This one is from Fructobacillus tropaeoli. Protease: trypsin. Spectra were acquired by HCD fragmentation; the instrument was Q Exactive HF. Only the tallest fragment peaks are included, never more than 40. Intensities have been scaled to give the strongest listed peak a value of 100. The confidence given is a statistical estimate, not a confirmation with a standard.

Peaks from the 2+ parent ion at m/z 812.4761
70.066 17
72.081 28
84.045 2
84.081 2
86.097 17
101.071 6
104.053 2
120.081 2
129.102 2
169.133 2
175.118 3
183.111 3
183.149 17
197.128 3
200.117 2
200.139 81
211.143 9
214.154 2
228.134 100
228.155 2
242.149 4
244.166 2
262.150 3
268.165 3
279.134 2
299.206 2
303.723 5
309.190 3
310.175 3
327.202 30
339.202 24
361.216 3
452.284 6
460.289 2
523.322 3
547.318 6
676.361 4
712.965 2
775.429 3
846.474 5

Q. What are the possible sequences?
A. NIVPIQIAVESVVSR
Conf.: very strong

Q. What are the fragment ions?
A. P immonium at 70.066 | V immonium at 72.081 | E-H2O immonium at 84.045 | L/I immonium at 86.097 | Q immonium at 101.071 | internal-VP-CO at 169.133 | y1 at 175.118 | internal-PI-CO at 183.149 | internal-VP at 197.128 | a2 at 200.139 | internal-PI at 211.143 | internal-IQ-CO at 214.154 | b2 at 228.134 | internal-IQ at 242.149 | y2 at 262.150 | a3 at 299.206 | b3-H2O at 309.190 | b3-NH3 at 310.175 | b3 at 327.202 | internal-PIQ at 339.202 | y3 at 361.216 | internal-PIQI at 452.284 | y4 at 460.289 | internal-PIQIA at 523.322 | y5 at 547.318 | y6 at 676.361 | y7 at 775.429

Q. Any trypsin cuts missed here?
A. Zero missed sites.

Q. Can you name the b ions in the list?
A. b2 and b3.